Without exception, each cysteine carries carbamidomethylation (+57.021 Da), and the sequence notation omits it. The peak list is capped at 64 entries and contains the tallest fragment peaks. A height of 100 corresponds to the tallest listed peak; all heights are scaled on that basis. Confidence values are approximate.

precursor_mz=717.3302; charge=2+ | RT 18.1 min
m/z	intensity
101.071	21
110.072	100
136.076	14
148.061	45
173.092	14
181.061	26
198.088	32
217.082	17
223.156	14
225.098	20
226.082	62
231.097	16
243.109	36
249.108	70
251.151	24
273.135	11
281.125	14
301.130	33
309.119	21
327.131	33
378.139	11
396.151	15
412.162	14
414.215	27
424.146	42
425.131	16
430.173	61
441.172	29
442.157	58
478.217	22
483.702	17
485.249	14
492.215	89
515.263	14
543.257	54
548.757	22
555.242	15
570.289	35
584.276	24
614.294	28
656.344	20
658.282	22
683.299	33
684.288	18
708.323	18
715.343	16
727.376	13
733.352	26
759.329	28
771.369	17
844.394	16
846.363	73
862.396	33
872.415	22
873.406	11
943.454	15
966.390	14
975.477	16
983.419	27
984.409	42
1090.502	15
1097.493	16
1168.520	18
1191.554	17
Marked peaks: 148.06 -> y1, 249.11 -> y2, 570.29 -> y5, 733.35 -> y6, 862.40 -> y7, 975.48 -> y8, 1090.50 -> y9, 1191.55 -> y10, 243.11 -> b2, 231.10 -> y2-H2O, 715.34 -> y6-H2O, 225.10 -> b2-H2O, 226.08 -> b2-NH3, 327.13 -> b3-NH3, 441.17 -> b4-H2O, 442.16 -> b4-NH3, 555.24 -> b5-NH3, 683.30 -> b6-H2O, 684.29 -> b6-NH3, 846.36 -> b7-H2O, 983.42 -> b8-H2O, 984.41 -> b8-NH3, 492.22 -> b8-H2O^2, 1097.49 -> b9-NH3, 548.76 -> b9-H2O^2, 1168.52 -> b10-NH3, 584.28 -> b10-H2O^2, 101.07 -> a1, 708.32 -> parent-H2O^2, 173.09 -> AT internal, 217.08 -> TD internal, 223.16 -> HI-CO internal, 251.15 -> HI internal, 273.14 -> YH-CO internal, 301.13 -> YH internal, 412.16 -> EYH-H2O internal, 414.22 -> YHI internal, 430.17 -> EYH internal, 485.25 -> YHIA internal, 543.26 -> IEYH internal, 110.07 -> H immonium, 136.08 -> Y immonium
Likeliest peptide: QNTDIEYHIATE
Probability: 0.99
Also possible: -
Error: -0.8 ppm; Share of listed intensity explained: 75%; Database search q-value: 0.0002; Source protein: Periplasmic chaperone PpiD (VC_1918, Q9KQT0); Residues: 608-619; Observed mass: 1432.646 Da

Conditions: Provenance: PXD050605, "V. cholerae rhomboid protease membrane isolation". Organism of origin: Vibrio cholerae O1 biovar El Tor str. N16961. The sample: strain: N16961; material: membrane fraction; fraction: gel band 10. Proteolysis was carried out with trypsin. Run on Orbitrap Fusion Lumos.